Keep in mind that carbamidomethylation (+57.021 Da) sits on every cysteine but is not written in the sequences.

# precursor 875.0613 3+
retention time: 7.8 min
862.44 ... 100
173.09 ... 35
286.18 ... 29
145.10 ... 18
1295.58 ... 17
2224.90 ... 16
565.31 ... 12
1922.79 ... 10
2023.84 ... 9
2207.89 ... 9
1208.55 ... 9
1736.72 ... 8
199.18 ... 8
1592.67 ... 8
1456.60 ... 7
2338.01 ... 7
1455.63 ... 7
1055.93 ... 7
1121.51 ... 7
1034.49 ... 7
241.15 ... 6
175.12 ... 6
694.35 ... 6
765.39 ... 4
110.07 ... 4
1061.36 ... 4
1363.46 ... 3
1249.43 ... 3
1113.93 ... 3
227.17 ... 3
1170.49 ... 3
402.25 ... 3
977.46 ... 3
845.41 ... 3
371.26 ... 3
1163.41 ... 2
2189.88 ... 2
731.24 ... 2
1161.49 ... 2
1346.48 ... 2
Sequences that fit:
#1 TALINSTGEGSHCSSSGDPAEYNLR - 99%
Modifications: only the fixed ones
Chemical formula: C106H167N33O43S
Calculated monoisotopic mass: 2622.1616 Da
Error: +0.2 ppm
Intensity explained: 89%
Backbone bonds with an ion: 20 of 24
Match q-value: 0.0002
Peak labels: 862.44: y7; 173.09: b2; 286.18: b3; 145.10: a2; 1295.58: y12; 2224.90: y21; 565.31: y4; 1922.79: y18; 2023.84: y19; 2207.89: y21-NH3; 1208.55: y11; 1736.72: y16; 199.18: LI-CO internal; 1592.67: y14; 2338.01: y22; 1455.63: y13; 1055.93: y20++; 1121.51: y10; 1034.49: y9; 175.12: y1; 694.35: y5; 765.39: y6; 110.07: immonium H; 227.17: LI internal; 402.25: y3; 977.46: y8; 845.41: y7-NH3

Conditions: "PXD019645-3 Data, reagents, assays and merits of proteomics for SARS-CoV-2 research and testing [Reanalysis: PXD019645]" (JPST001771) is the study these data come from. Recorded for this sample: material: cells. Protease for the digest: trypsin. Acquisition was done on Orbitrap Fusion Lumos.